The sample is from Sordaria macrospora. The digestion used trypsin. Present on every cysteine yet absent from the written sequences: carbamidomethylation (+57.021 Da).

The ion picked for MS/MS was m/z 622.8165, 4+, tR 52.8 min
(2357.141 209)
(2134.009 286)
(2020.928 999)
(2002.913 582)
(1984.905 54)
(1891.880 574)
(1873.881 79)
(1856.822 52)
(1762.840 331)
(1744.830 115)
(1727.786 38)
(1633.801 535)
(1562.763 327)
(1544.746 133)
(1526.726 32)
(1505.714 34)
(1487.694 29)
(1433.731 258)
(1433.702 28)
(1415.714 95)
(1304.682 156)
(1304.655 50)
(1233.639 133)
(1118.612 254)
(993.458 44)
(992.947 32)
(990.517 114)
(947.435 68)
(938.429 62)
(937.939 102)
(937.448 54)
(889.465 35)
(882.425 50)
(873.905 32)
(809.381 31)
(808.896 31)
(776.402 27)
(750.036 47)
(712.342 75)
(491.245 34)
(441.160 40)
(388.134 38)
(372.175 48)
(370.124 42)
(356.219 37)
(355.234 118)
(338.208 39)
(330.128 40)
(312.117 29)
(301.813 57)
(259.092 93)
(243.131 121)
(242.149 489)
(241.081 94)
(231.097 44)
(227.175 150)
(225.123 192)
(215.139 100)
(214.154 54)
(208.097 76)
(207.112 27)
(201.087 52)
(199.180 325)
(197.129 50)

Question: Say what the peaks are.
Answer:
  491.25 y4
  889.47 y7 +LRE
  990.52 y8 +T
  1118.61 y9 +K
  1233.64 y10 +D
  1304.68 y11 +A
  1433.73 y12 +E
  1562.76 y13 +E
  1633.80 y14 +A
  1762.84 y15 +E
  1891.88 y16 +E
  2020.93 y17 +E
  2134.01 y18 +L
  242.15 b2 +LQ
  355.23 b3 +L
  1415.71 y12-H2O
  1544.75 y13-H2O
  808.90 y14-NH3(2+)
  1744.83 y15-H2O
  1873.88 y16-H2O
  937.45 y16-H2O(2+)
  937.94 y16-NH3(2+)
  2002.91 y17-H2O
  2357.14 y20-H2O
  225.12 b2-NH3
  338.21 b3-NH3
  214.15 a2
  197.13 internal TL-H2O
  199.18 internal LL-CO
  201.09 internal EA
  215.14 internal TL
  227.18 internal LL
  231.10 internal ET
  241.08 internal EE-H2O
  243.13 internal LE
  259.09 internal EE
  312.12 internal EEA-H2O
  330.13 internal EEA
  356.22 internal LLE
  370.12 internal EEE-H2O
  372.18 internal LEE
  388.13 internal EEE

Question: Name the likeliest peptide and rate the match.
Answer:
- LQLLEEEAEEADKTLRETNEK, probability 99%

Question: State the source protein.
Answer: Tropomyosin (SMACR_07536, A0A8S9A0W7), residues 88 to 108.

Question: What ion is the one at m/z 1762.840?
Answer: For m/z 1762.840, the assignment is y15: the last 15 residues (EAEEADKTLRETNEK), charge 1+.

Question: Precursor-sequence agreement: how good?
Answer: The expected m/z is 622.8158, making the error +1.1 ppm.

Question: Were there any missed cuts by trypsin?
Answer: 2 missed: after K13 and R16.